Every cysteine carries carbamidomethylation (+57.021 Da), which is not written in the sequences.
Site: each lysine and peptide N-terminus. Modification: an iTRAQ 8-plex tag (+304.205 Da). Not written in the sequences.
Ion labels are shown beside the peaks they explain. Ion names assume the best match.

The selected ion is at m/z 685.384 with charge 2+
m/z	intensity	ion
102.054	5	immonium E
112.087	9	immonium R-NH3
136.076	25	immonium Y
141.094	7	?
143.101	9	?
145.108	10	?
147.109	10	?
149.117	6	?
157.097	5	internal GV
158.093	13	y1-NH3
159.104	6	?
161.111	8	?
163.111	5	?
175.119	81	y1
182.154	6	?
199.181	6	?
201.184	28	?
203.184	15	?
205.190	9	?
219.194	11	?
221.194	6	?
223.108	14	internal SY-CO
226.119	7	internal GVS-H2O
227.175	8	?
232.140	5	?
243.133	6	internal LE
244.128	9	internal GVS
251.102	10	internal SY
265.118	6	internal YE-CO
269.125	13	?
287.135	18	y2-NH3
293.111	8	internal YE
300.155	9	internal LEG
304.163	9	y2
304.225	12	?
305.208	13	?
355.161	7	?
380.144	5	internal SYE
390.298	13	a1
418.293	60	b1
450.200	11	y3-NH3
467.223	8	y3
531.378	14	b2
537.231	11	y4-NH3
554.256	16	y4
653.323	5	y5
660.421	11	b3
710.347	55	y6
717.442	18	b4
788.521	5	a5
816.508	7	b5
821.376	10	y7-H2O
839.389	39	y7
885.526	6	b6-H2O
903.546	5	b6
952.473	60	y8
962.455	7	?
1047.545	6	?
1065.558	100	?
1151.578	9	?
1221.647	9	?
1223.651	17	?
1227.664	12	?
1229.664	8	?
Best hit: LLEGVSYER
P(correct): 0.99
PTMs: only the fixed ones; Calculated mass: 1368.7556 Da; Intensity explained: 62%; Bond coverage: 8 of 8; From protein: Large ribosomal subunit protein uL6 alpha-beta domain-containing protein (PHATRDRAFT_19025, B7FUB2); Organism: Phaeodactylum tricornutum; Stretches of unproven order: none

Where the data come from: The sample was prepared from Phaeodactylum tricornutum. Conditions of this sample: material: cells. enzyme=trypsin. The data come from LTQ Orbitrap Velos.